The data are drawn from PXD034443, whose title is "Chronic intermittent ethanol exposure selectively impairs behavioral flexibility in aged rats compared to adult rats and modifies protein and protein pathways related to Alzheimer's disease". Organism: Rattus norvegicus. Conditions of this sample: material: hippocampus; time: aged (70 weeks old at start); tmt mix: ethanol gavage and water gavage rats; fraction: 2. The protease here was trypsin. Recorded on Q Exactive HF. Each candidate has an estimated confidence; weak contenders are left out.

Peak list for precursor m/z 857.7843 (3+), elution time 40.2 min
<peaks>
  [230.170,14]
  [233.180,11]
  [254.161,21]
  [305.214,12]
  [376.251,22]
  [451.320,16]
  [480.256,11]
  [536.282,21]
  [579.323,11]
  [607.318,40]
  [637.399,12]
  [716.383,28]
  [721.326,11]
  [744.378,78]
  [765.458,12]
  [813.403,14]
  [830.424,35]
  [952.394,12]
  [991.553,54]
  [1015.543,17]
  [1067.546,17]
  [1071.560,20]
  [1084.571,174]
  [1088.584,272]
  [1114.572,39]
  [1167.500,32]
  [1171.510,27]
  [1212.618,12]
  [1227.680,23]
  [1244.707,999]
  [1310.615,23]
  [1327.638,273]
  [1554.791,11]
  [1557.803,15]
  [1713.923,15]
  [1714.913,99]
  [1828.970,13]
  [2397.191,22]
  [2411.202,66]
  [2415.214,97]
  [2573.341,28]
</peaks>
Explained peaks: y1 +K(tmtpro) (451.320), y2 +W (637.399), y3 +Q (765.458), y5 +PE (991.553), y7 +PR (1244.707), y12 (1713.923), b1 +(tmtpro)-A (376.251), b2 +C(cam) (536.282), b3 +A (607.318), b4 +H (744.378), b9 (1212.618), b10 +D (1327.638), y7-NH3 (1227.680), b10-NH3 (1310.615), b13-H2O²⁺ (830.424), a3 (579.323), a4 (716.383), int. PR (254.161), int. PRPE (480.256), cleaved tag (305.214)
Best candidate: (tmtpro)-AC(cam)AHNPTGVDPRPEQWK(tmtpro)
Probability: 99%
Monoisotopic mass: 2570.3309 Da; Explained intensity: 63%; Backbone bonds with an ion: 11 of 16; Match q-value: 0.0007; From protein: Aspartate aminotransferase, mitochondrial (Got2, P00507); Protein's organism: Rattus norvegicus; Precursor neutral mass: 2570.331 Da; Peptide ends: one end was not made by the enzyme; Order taken from the database: P6-V9, P11-R12, P13-E14